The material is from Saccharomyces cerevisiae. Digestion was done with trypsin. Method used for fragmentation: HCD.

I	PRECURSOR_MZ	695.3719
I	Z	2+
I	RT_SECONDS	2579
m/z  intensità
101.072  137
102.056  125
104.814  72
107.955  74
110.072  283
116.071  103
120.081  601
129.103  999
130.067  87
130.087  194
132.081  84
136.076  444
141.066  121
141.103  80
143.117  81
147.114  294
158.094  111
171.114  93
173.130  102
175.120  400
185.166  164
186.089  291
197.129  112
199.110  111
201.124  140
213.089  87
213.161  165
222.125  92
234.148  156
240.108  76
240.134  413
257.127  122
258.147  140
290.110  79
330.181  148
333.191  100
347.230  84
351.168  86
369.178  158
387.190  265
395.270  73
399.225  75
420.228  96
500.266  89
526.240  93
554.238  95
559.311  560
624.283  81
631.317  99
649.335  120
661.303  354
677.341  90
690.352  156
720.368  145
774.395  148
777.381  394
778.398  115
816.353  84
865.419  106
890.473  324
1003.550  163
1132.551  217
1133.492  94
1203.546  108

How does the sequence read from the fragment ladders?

The precursor ion (m/z 695.3719, charge 2+) has a neutral mass of 1388.729 Da.

Here is the y series, read from the C-terminus and starting from water plus a proton (19.018):
y1 147.114: +128.096 = K
y2 234.148: +87.034 = S
y3 347.230: +113.082 = L/I
y5 559.311: +212.081 = possibly D + P
y6 690.352: +131.041 = M
y7 777.381: +87.029 = S
y8 890.473: +113.092 = L/I
y9 1003.550: +113.077 = L/I
Taking the last y ion from MH+ leaves 386.19 = unidentified residues

Series: b; read from: N-terminus; start: a proton (1.007):
b2 258.147: +257.140 = possibly E + K, or R + T
b3 387.190: +129.043 = E
b4 500.266: +113.076 = L/I

Sequence with mass gaps: [257.140]ELLSM[212.081]LSK. I and L are not distinguished.

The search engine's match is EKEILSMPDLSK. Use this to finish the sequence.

EK accounts for the 257.140 gap (calc. 257.138).
PD accounts for the 212.081 gap (calc. 212.080).
Whole peptide: calculated 1388.722 Da, measured 1388.729.

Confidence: high
Fragment assignments: y1 (147.11), y2 (234.15), y3 (347.23), y5 (559.31), y6 (690.35), y7 (777.38), y8 (890.47), y9 (1003.55), b2 (258.15), b3 (387.19), b4 (500.27), y1-H2O (129.10), y1-NH3 (130.09), b2-H2O (240.13), b3-H2O (369.18), a1 (102.06)